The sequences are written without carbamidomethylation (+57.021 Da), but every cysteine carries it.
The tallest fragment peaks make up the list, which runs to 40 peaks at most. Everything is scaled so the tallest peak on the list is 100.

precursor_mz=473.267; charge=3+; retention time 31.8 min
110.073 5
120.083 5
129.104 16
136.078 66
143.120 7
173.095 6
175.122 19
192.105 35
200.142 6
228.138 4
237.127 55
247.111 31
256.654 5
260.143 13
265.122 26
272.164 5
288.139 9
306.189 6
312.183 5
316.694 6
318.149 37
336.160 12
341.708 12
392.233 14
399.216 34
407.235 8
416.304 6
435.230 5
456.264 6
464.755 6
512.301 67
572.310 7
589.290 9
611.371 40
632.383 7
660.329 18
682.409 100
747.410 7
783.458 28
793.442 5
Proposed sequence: KNITDVDSEIKR (0.90)
Mods: none; Formula: C59H104N18O22; Calculated mass: 1416.7573 Da; Explained intensity: 8%; Cleavages seen: 5 of 11; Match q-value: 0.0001; Neutral mass: 1416.779 Da; Order not fixed by the main ion series: K1-D5, S8-E9, I10-K11
Fragment ions:
175.122	y1
200.142	y3-NH3++
316.694	y5++
416.304	y3
572.310	b5
632.383	y5
747.410	y6

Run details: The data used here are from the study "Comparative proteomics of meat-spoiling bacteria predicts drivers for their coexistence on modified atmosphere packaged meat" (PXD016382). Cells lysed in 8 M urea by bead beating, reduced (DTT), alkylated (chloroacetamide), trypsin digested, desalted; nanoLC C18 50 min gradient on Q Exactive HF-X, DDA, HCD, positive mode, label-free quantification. The sample: material: bacterial cells; medium: meat simulation medium; time: exponential growth phase. The digestion used trypsin. Instrument: Q Exactive HF-X (fragmentation by HCD).